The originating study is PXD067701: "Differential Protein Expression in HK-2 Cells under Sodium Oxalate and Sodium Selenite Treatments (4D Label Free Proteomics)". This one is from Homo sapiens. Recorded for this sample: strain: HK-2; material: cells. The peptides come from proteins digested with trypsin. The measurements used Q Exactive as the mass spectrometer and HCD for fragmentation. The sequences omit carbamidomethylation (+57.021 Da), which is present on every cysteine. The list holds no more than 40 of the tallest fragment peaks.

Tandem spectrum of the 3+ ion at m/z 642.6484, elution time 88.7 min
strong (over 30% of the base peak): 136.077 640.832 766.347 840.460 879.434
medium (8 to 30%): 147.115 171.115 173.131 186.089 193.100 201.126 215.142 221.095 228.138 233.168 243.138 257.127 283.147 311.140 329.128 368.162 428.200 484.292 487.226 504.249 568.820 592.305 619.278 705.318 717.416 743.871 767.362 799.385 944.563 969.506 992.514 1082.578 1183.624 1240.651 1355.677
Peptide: NAAPCAVSYLLFDQNDK - 99%
Mods: only the fixed ones
Calculated monoisotopic mass: 1924.8989 Da
Precursor error: +12.7 ppm
Bonds covered: 8 of 16
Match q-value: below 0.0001
Taxon: Homo sapiens
Explained peaks: 147.115 [y1 +K]; 504.249 [y4 +QND]; 619.278 [y5 +D]; 766.347 [y6 +F]; 879.434 [y7 +L]; 992.514 [y8 +L]; 186.089 [b2 +NA]; 257.127 [b3 +A]; 487.226 [y4-NH3]; 428.200 [int PCAV]; 136.077 [immonium Y]